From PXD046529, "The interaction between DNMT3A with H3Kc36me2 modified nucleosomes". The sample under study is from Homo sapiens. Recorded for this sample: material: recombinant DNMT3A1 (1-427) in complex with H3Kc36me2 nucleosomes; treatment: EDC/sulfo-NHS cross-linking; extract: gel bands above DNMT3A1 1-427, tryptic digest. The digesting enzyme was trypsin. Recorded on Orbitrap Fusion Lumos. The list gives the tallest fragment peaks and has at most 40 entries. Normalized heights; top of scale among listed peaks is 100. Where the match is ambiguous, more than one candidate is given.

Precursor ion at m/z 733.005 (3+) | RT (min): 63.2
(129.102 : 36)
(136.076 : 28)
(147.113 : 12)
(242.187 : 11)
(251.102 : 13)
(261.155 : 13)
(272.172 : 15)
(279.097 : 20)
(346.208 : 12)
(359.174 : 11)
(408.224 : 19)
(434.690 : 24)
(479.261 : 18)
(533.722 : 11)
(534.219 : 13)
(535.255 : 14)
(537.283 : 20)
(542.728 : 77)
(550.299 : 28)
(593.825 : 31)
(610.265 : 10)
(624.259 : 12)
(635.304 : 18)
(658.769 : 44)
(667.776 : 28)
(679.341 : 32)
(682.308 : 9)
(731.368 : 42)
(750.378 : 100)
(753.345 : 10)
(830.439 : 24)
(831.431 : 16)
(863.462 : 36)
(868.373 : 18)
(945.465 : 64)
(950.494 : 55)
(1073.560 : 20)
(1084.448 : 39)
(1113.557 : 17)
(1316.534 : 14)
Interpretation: NK[+57.0215]HMNADTDYSIAEAAFNK
Posterior probability: 35%
Alternative assignments: [+57.0215]-NKHMNADTDYSIAEAAFNK (prob. 20%); NKH[+57.0215]MNADTDYSIAEAAFNK (prob. 15%); NKHM[+57.0215]NADTDYSIAEAAFNK (prob. 5%)
Ions assigned (top candidate):
y1: 147.113
y2: 261.155
y3: 408.224
y4: 479.261
y5: 550.299
y6: 679.341
y7: 750.378
y8: 863.462
y9: 950.494
y10: 1113.557
b5: 682.308
b6: 753.345
b7: 868.373
b7(2+): 434.690
b9: 1084.448
b9(2+): 542.728
b10(2+): 624.259
b11(2+): 667.776
y1-H2O: 129.102
b9-H2O(2+): 533.722
b9-NH3(2+): 534.219
b11-H2O: 1316.534
b11-H2O(2+): 658.769
a2: 272.172
int YS: 251.102
int DY: 279.097
Y immonium: 136.076